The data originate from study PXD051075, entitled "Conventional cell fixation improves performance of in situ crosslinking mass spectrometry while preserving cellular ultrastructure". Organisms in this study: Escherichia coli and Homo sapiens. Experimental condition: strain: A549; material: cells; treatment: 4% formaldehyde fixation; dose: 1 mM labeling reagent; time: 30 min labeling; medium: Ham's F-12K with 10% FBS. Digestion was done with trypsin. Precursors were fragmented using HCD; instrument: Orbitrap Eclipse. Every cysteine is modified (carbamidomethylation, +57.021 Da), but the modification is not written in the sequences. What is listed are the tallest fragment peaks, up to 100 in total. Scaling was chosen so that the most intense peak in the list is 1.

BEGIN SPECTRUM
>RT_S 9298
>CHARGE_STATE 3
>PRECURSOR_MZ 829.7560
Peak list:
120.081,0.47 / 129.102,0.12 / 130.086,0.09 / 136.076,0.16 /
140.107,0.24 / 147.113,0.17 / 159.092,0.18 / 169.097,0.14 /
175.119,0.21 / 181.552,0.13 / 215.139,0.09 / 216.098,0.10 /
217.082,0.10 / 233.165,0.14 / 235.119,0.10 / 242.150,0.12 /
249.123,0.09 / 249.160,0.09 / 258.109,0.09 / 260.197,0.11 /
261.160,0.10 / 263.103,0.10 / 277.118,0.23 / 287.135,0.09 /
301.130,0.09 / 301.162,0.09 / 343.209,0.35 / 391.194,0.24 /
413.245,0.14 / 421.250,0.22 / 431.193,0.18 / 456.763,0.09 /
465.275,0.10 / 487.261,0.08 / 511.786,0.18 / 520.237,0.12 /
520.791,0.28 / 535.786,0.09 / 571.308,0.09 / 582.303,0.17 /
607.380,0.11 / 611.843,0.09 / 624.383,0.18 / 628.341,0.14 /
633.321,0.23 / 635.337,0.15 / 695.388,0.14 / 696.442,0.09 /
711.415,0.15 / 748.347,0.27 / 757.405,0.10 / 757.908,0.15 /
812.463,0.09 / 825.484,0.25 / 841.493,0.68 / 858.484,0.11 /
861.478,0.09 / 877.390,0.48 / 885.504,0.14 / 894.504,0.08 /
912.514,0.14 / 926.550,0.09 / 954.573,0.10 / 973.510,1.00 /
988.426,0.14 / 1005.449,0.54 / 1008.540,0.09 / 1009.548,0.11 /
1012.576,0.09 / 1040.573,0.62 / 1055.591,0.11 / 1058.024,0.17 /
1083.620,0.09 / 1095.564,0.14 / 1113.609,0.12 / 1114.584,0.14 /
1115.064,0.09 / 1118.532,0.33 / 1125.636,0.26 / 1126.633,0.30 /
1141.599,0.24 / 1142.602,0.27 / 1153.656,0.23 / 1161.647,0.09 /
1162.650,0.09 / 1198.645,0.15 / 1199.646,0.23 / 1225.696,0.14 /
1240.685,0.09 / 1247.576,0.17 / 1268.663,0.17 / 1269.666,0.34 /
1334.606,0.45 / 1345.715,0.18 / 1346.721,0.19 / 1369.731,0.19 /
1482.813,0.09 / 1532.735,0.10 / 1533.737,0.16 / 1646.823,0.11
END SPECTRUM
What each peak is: y1 (175.119), y3 (391.194), y4 (520.237), y5 (633.321), y6 (748.347), y7 (877.390), y8 (1005.449), y9 (1118.532), y10 (1247.576), y11 (1334.606), b5 (696.442), b6 (825.484), b6²⁺ (413.245), b7 (912.514), b7²⁺ (456.763), b8 (1040.573), b8²⁺ (520.791), b9 (1153.656), b10 (1240.685), b11 (1369.731), b12 (1482.813), y2-NH3 (287.135), y8-NH3 (988.426), b7-H2O (894.504), b8-H2O²⁺ (511.786), b10-H2O²⁺ (611.843), a8 (1012.576)
Top hit: K[+56.0262]IRELESQISELQEDLESER [0.85]; other [0.15]
Elemental formula: C104H175N29O41
Precursor mass error: -1.5 ppm
Protein match: Myosin-9 (MYH9, P35579)
Species: Homo sapiens
Residues the ladder does not order: K1-L5, S18-E19